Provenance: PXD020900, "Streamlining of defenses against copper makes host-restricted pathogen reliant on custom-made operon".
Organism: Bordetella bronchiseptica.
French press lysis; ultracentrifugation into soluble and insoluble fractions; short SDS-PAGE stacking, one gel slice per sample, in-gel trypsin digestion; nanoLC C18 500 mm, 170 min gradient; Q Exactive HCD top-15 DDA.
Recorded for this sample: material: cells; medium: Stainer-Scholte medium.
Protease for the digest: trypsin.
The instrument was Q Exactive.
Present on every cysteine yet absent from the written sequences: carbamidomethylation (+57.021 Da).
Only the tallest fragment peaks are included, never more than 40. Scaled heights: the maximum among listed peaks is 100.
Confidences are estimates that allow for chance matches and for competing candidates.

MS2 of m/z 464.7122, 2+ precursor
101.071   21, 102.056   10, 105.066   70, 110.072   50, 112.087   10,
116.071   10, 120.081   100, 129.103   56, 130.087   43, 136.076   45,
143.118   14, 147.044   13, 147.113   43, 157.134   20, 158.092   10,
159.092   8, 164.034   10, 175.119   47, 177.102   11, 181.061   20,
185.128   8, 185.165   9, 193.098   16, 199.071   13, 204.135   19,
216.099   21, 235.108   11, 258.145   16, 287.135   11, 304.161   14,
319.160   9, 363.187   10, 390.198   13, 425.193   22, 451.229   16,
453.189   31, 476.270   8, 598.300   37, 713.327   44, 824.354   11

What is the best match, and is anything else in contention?
SQDFFER (high, 99%)

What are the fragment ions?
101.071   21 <immonium Q>, 102.056   10 <immonium E>, 105.066   70 <unassigned>, 110.072   50 <unassigned>, 112.087   10 <immonium R-NH3>,
116.071   10 <unassigned>, 120.081   100 <immonium F>, 129.103   56 <unassigned>, 130.087   43 <unassigned>, 136.076   45 <unassigned>,
143.118   14 <unassigned>, 147.044   13 <unassigned>, 147.113   43 <unassigned>, 157.134   20 <unassigned>, 158.092   10 <y1-NH3>,
159.092   8 <unassigned>, 164.034   10 <unassigned>, 175.119   47 <y1>, 177.102   11 <unassigned>, 181.061   20 <unassigned>,
185.128   8 <unassigned>, 185.165   9 <unassigned>, 193.098   16 <unassigned>, 199.071   13 <b2-NH3>, 204.135   19 <unassigned>,
216.099   21 <b2>, 235.108   11 <unassigned>, 258.145   16 <unassigned>, 287.135   11 <y2-NH3>, 304.161   14 <y2>,
319.160   9 <unassigned>, 363.187   10 <unassigned>, 390.198   13 <unassigned>, 425.193   22 <unassigned>, 451.229   16 <y3>,
453.189   31 <unassigned>, 476.270   8 <unassigned>, 598.300   37 <y4>, 713.327   44 <y5>, 824.354   11 <y6-NH3>

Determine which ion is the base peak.
You are looking at immonium F at m/z 120.081, which corresponds to the immonium ion of phenylalanine.